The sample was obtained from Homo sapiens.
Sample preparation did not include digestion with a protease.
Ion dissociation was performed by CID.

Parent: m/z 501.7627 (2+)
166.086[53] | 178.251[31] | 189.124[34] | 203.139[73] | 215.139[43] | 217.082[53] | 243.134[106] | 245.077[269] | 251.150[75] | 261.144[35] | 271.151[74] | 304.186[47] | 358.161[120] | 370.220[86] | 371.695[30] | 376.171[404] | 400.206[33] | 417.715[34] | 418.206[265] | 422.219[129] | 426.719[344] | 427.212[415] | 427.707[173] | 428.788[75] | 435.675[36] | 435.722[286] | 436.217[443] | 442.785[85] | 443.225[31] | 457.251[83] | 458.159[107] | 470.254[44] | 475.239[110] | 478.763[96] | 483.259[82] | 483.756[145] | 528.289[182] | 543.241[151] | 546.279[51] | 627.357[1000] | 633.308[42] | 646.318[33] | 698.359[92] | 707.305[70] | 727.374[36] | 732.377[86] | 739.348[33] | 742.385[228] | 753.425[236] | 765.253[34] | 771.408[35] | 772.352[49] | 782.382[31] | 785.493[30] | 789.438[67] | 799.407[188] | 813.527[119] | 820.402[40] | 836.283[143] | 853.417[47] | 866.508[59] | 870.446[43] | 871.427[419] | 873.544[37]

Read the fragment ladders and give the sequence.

The precursor at m/z 501.7627, charge 2+, has a neutral mass of 1001.511 Da.

y ions in order from the C-terminus, measured from water plus a proton (19.018):
y2 261.144: +242.126 = a gap consistent with E + L/I, or K + N
y3 376.171: +115.027 = D
y4 475.239: +99.068 = V
y5 546.279: +71.040 = A
y6 633.308: +87.029 = S
y7 732.377: +99.069 = V
Interval from the last y ion to the full peptide (MH+): 270.14 = a gap consistent with N + R

b ions: N-terminus first, starting mass one proton (1.007):
b2 271.151: +270.144 = a gap consistent with N + R
b3 370.220: +99.069 = V
b4 457.251: +87.031 = S
b5 528.289: +71.038 = A
b6 627.357: +99.068 = V
b7 742.385: +115.028 = D
b8 871.427: +129.042 = E
MH+ minus water minus the last b ion: 113.08 = L/I

These singly charged ions give only part of the sequence: (270.144 Da)VSAVDEL. L is written for L/I.

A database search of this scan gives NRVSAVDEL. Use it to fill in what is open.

270.144 Da is NR, whose residues add up to 270.144.
Calculated mass 1001.514 Da; observed 1001.511 Da.

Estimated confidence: 99%
Labelled peaks: 217.082 is internal DE-CO, 243.134 is y2-H2O, 245.077 is internal DE, 261.144 is y2, 271.151 is b2, 358.161 is y3-H2O, 370.220 is b3, 371.695 is b7²⁺, 376.171 is y3, 427.212 is b8-H2O²⁺, 427.707 is b8-NH3²⁺, 436.217 is b8²⁺, 457.251 is b4, 475.239 is y4, 528.289 is b5, 546.279 is y5, 627.357 is b6, 633.308 is y6, 732.377 is y7, 742.385 is b7, 853.417 is b8-H2O, 871.427 is b8